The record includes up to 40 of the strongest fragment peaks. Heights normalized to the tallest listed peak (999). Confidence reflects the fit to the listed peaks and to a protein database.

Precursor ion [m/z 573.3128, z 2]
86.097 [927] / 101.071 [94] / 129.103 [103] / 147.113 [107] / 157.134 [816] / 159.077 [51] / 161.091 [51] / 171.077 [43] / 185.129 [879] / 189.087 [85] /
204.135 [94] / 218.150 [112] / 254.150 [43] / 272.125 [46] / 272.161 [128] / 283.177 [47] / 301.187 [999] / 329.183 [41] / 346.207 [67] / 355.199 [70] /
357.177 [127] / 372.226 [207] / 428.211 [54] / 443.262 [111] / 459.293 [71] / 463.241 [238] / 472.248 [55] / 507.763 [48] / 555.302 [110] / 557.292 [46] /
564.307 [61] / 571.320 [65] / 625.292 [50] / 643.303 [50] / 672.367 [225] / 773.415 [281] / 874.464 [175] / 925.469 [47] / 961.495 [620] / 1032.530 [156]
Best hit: LASTTTQAAPGK
Probability: 0.99
Monoisotopic mass: 1144.6088 Da
Bond coverage: 11 of 11
Protein match: Copa-1 (WBGene00093474, A0A2A6BLS7)
Position in protein: 1153-1164
Taxon: Pristionchus pacificus
Observed mass: 1144.611 Da
What each peak is:
86.097 → imm L/I
101.071 → imm Q
129.103 → y1-H2O
147.113 → y1
157.134 → a2
159.077 → internal-AS
161.091 → internal-ST-CO
171.077 → internal-ST-H2O
185.129 → b2
189.087 → internal-ST
204.135 → y2
254.150 → b3-H2O
272.161 → b3
283.177 → y3-H2O
301.187 → y3
355.199 → b4-H2O
372.226 → y4
443.262 → y5
472.248 → y10-H2O^2
507.763 → y11-H2O^2
557.292 → b6-H2O
564.307 → prec-H2O^2
571.320 → y6
672.367 → y7
773.415 → y8
874.464 → y9
925.469 → b10-NH3
961.495 → y10
1032.530 → y11

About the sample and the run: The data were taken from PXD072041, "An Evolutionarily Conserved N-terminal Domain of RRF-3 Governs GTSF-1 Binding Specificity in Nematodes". The study's record names Caenorhabditis briggsae and Pristionchus pacificus. Sample conditions: material: whole animals (gravid adults); genotype: wild type; treatment: IgG control (rabbit IgG); time: adult; extract: immunoprecipitation. The digestion used trypsin. The peptide ions were fragmented by HCD; the mass spectrometer was Q Exactive Plus.